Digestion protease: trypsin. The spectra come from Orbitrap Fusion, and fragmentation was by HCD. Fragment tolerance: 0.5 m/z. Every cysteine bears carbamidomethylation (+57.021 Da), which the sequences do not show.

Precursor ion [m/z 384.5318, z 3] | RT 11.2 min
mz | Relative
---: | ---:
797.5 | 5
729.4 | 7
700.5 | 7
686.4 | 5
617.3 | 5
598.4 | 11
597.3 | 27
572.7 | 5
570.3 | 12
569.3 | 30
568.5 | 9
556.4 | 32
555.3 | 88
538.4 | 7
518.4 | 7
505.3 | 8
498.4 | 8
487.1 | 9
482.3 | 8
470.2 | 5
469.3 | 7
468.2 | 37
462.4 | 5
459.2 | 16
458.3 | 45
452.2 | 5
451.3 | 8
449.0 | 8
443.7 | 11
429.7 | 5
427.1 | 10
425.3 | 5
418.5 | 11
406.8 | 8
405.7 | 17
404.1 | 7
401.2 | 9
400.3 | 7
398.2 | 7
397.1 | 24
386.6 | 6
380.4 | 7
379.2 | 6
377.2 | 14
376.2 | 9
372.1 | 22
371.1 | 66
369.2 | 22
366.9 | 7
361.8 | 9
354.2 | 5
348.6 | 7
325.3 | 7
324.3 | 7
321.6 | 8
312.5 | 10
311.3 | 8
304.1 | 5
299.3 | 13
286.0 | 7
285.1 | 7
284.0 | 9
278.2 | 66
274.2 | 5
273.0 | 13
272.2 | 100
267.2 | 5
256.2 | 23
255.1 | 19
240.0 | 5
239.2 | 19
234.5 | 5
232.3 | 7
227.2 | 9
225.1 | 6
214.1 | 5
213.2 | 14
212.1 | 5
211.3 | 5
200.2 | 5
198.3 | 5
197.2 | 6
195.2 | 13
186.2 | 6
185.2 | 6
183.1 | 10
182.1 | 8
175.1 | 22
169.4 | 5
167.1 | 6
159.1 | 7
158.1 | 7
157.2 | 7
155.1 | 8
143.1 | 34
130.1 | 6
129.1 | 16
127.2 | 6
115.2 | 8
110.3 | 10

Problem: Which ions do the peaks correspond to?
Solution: 175.1 y1; 272.2 y2; 401.2 y3; 458.3 y4; 555.3 y5; 278.2 y5^2; 449.0 y8^2; 256.2 b2; 371.1 b3; 468.2 b4; 597.3 b5; 299.3 b5^2; 376.2 b7^2; 158.1 y1-NH3; 255.1 y2-NH3; 239.2 b2-NH3; 354.2 b3-NH3; 451.3 b4-NH3; 372.1 b3 isotope; 459.2 y4 isotope; 469.3 b4 isotope; 556.4 y5 isotope; 598.4 b5 isotope

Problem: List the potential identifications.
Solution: VRDPEPGEPR - 99%

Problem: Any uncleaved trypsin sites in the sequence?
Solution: Missed sites: 1, after R2.

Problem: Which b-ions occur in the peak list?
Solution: b2, b3, b4, b5 and b7.

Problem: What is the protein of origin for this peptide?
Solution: Acyl-CoA dehydrogenase family protein (KEC54_23885, A0AAX3WD24), residues 183 to 192 (not unique: other genes encoding it, 1).

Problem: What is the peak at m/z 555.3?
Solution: m/z 555.3, ion y5, the last 5 residues (PGEPR), charge 1+.